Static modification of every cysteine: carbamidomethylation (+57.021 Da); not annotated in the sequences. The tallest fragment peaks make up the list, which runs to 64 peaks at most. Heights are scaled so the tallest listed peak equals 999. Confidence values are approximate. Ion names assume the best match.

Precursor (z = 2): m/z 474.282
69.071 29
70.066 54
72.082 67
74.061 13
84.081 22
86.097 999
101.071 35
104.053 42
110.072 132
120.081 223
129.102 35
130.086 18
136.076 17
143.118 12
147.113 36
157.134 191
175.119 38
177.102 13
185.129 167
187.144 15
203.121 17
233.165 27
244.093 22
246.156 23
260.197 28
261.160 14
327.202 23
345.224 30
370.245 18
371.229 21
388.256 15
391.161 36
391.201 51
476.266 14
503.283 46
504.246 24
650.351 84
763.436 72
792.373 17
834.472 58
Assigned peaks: 84.081 = K-NH3 immonium, 86.097 = L/I immonium, 101.071 = Q immonium, 120.081 = F immonium, 129.102 = y1-H2O, 130.086 = y1-NH3, 147.113 = y1, 157.134 = a2, 185.129 = b2, 233.165 = int(LF-CO), 244.093 = int(DQ), 260.197 = y2, 261.160 = int(LF), 370.245 = y3-H2O, 371.229 = y3-NH3, 388.256 = y3, 391.161 = int(FDQ), 503.283 = y4, 504.246 = int(LFDQ), 650.351 = y5, 763.436 = y6, 834.472 = y7
Call: IALFDQLK, probability 0.99
Mods: none | Chemical formula: C45H74N10O12 | Monoisotopic mass: 946.5488 Da | Cleavages seen: 7 of 7 | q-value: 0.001 | Neutral mass: 946.549 Da | Residues the ladder does not order: none

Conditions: Enzymatic digestion was performed using trypsin. The mass spectrometer was Q Exactive.